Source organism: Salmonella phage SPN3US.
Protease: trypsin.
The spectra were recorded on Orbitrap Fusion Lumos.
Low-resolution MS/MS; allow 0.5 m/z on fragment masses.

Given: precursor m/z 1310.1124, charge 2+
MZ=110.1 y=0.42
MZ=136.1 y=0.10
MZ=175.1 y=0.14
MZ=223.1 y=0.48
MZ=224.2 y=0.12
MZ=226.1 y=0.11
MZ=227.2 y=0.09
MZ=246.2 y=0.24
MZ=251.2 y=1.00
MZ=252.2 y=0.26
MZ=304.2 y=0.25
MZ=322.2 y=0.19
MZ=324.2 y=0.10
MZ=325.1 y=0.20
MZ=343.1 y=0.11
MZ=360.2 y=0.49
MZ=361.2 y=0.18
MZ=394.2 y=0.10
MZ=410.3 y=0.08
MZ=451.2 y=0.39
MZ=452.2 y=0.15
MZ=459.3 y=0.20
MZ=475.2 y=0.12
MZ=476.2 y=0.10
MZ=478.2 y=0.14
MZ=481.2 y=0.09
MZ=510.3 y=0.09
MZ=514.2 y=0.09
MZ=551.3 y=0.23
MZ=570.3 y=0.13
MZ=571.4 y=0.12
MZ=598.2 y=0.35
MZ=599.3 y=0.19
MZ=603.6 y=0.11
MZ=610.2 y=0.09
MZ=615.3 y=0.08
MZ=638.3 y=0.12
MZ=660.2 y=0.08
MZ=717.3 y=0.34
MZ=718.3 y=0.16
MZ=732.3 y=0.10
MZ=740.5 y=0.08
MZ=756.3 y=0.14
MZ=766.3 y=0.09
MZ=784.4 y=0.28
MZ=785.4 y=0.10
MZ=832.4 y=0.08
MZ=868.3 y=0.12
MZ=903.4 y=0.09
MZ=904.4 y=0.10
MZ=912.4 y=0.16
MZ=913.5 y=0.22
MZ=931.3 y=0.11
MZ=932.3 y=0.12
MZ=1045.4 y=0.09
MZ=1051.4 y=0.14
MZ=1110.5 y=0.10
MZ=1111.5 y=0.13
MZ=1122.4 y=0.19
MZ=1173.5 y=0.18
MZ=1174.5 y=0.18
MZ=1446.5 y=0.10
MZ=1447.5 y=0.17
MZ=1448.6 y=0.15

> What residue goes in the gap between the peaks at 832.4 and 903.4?
The distance between the peaks is 71.0, which fits the residue mass of alanine (A), 71.0.

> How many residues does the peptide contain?
Residues: 22.

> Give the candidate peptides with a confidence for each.
HLAEFWM[Oxidation]LEPEVAFADLEDNAR
Estimated confidence: firm

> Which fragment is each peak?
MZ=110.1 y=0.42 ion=none
MZ=136.1 y=0.10 ion=none
MZ=175.1 y=0.14 ion=y1
MZ=223.1 y=0.48 ion=a2
MZ=224.2 y=0.12 ion=none
MZ=226.1 y=0.11 ion=none
MZ=227.2 y=0.09 ion=none
MZ=246.2 y=0.24 ion=y2
MZ=251.2 y=1.00 ion=b2
MZ=252.2 y=0.26 ion=none
MZ=304.2 y=0.25 ion=b3-H2O
MZ=322.2 y=0.19 ion=b3
MZ=324.2 y=0.10 ion=none
MZ=325.1 y=0.20 ion=none
MZ=343.1 y=0.11 ion=none
MZ=360.2 y=0.49 ion=y3
MZ=361.2 y=0.18 ion=y3 iso1
MZ=394.2 y=0.10 ion=none
MZ=410.3 y=0.08 ion=none
MZ=451.2 y=0.39 ion=b4
MZ=452.2 y=0.15 ion=b4 iso1
MZ=459.3 y=0.20 ion=none
MZ=475.2 y=0.12 ion=y4
MZ=476.2 y=0.10 ion=none
MZ=478.2 y=0.14 ion=none
MZ=481.2 y=0.09 ion=none
MZ=510.3 y=0.09 ion=none
MZ=514.2 y=0.09 ion=none
MZ=551.3 y=0.23 ion=none
MZ=570.3 y=0.13 ion=a5
MZ=571.4 y=0.12 ion=none
MZ=598.2 y=0.35 ion=b5
MZ=599.3 y=0.19 ion=none
MZ=603.6 y=0.11 ion=none
MZ=610.2 y=0.09 ion=none
MZ=615.3 y=0.08 ion=none
MZ=638.3 y=0.12 ion=none
MZ=660.2 y=0.08 ion=none
MZ=717.3 y=0.34 ion=y6
MZ=718.3 y=0.16 ion=y6 iso1
MZ=732.3 y=0.10 ion=none
MZ=740.5 y=0.08 ion=none
MZ=756.3 y=0.14 ion=none
MZ=766.3 y=0.09 ion=b6-H2O
MZ=784.4 y=0.28 ion=b6
MZ=785.4 y=0.10 ion=b6 iso1
MZ=832.4 y=0.08 ion=y7
MZ=868.3 y=0.12 ion=none
MZ=903.4 y=0.09 ion=y8
MZ=904.4 y=0.10 ion=none
MZ=912.4 y=0.16 ion=none
MZ=913.5 y=0.22 ion=b7-H2O
MZ=931.3 y=0.11 ion=b7
MZ=932.3 y=0.12 ion=none
MZ=1045.4 y=0.09 ion=none
MZ=1051.4 y=0.14 ion=none
MZ=1110.5 y=0.10 ion=none
MZ=1111.5 y=0.13 ion=none
MZ=1122.4 y=0.19 ion=none
MZ=1173.5 y=0.18 ion=b9
MZ=1174.5 y=0.18 ion=none
MZ=1446.5 y=0.10 ion=none
MZ=1447.5 y=0.17 ion=none
MZ=1448.6 y=0.15 ion=none

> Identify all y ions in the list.
y1, y2, y3, y4, y6, y7 and y8.